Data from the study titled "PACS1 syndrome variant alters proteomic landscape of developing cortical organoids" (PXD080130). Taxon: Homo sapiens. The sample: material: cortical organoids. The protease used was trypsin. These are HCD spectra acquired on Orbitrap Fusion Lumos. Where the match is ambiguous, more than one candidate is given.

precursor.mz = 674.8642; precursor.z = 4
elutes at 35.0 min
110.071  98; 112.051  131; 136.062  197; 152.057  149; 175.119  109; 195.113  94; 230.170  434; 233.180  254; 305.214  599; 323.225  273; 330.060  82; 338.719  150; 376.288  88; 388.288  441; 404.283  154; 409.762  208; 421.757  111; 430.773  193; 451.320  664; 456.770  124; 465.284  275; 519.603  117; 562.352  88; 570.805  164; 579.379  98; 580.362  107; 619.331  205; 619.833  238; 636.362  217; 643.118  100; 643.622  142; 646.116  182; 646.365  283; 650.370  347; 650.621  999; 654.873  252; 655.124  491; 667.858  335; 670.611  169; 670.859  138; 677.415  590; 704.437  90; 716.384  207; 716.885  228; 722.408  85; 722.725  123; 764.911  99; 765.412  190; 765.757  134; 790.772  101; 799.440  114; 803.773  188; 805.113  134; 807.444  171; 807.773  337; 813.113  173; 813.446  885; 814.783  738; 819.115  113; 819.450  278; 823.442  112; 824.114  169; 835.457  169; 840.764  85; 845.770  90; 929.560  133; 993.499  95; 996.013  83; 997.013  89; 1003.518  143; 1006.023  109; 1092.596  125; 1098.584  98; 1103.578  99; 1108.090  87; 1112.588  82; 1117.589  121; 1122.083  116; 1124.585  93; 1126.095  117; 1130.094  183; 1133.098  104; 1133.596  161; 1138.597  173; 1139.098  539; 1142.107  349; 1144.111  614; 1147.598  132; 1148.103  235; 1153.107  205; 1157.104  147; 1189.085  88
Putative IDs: {"(tmtpro)-VSGRRS(ph)PESC(cam)SK(tmtpro)PEK(tmtpro)": "99%"}
PTMs: a TMTpro tag on the N-terminus, phosphorylation on S6, carbamidomethylation on C10, a TMTpro tag on K12 and a TMTpro tag on K15 | Elemental formula: C92[13C]21H194N27[15N]6O37PS | Calculated monoisotopic mass: 2695.4298 Da | Precursor error: -0.8 ppm | Intensity explained: 26% | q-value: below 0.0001 | From protein: Protein ENL (MLLT1, Q03111) | Taxon: Homo sapiens
Fragment annotation: 650.621 [precursor-98^4 isotope] | 451.320 [y1] | 305.214 [cleaved tag] | 677.415 [y3] | 650.370 [precursor-98^4] | 465.284 [b6-98^2] | 430.773 [b5^2] | 670.611 [precursor-17^4] | 835.457 [y9^2] | 404.283 [b1] | 670.859 [precursor-17^4 isotope] | 929.560 [b6-98] | 580.362 [y2] | 1103.578 [y13^2] | 1124.585 [b7] | 704.437 [b4] | 997.013 [y11^2] | 562.352 [y2-18] | 376.288 [a1] | 722.408 [y7^2]